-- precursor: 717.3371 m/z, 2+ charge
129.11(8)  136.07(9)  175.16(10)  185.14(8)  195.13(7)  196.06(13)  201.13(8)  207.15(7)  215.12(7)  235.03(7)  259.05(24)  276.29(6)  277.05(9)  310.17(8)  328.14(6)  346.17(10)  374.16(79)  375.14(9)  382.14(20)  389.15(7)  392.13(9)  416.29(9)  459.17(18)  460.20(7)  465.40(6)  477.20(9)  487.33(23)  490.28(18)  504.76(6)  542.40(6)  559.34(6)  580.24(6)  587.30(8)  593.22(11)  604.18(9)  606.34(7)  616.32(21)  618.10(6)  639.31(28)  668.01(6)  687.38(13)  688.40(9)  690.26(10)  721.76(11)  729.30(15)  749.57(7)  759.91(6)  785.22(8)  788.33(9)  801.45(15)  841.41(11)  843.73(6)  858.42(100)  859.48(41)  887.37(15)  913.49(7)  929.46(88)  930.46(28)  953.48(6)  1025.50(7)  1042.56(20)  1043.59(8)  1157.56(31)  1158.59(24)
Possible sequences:
#1 EM[Oxidation]DLAGNAEALQR - near certain
Modified residues: oxidation on M2
Molecular formula: C57H96N18O23S
Calculated monoisotopic mass: 1432.6616 Da
Precursor error: -1.4 ppm
Explained intensity: 62%
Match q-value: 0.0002
Organism: Trichodesmium erythraeum
Order not shown by the fragments: E1-M2, L11-Q12
Marked peaks:
129.11(8)[n/a]  136.07(9)[n/a]  175.16(10)[y(1)+]  185.14(8)[n/a]  195.13(7)[n/a]  196.06(13)[n/a]  201.13(8)[n/a]  207.15(7)[n/a]  215.12(7)[n/a]  235.03(7)[n/a]  259.05(24)[b(2)-H2O+]  276.29(6)[n/a]  277.05(9)[b(2)+]  310.17(8)[n/a]  328.14(6)[n/a]  346.17(10)[n/a]  374.16(79)[b(3)-H2O+]  375.14(9)[b(3)-H2O+ 13C]  382.14(20)[n/a]  389.15(7)[n/a]  392.13(9)[b(3)+]  416.29(9)[y(3)+]  459.17(18)[n/a]  460.20(7)[n/a]  465.40(6)[y(9)++]  477.20(9)[a(4)+]  487.33(23)[y(4)+]  490.28(18)[n/a]  504.76(6)[n/a]  542.40(6)[n/a]  559.34(6)[n/a]  580.24(6)[n/a]  587.30(8)[n/a]  593.22(11)[n/a]  604.18(9)[n/a]  606.34(7)[n/a]  616.32(21)[y(5)+]  618.10(6)[n/a]  639.31(28)[n/a]  668.01(6)[n/a]  687.38(13)[y(6)+]  688.40(9)[n/a]  690.26(10)[n/a]  721.76(11)[n/a]  729.30(15)[b(7)-H2O+]  749.57(7)[n/a]  759.91(6)[n/a]  785.22(8)[n/a]  788.33(9)[n/a]  801.45(15)[y(7)+]  841.41(11)[y(8)-NH3+]  843.73(6)[n/a]  858.42(100)[y(8)+]  859.48(41)[y(8)+ 13C]  887.37(15)[n/a]  913.49(7)[n/a]  929.46(88)[y(9)+]  930.46(28)[y(9)+ 13C]  953.48(6)[n/a]  1025.50(7)[y(10)-NH3+]  1042.56(20)[y(10)+]  1043.59(8)[y(10)+ 13C]  1157.56(31)[y(11)+]  1158.59(24)[y(11)+ 13C]

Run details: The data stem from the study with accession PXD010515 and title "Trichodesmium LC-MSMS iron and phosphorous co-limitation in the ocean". Taxon: Trichodesmium erythraeum IMS101. Sample conditions: strain: IMS101. Digest: trypsin. Mass spectrometer used: Orbitrap Fusion. Fragments were measured at unit resolution, so match them within 0.5 m/z.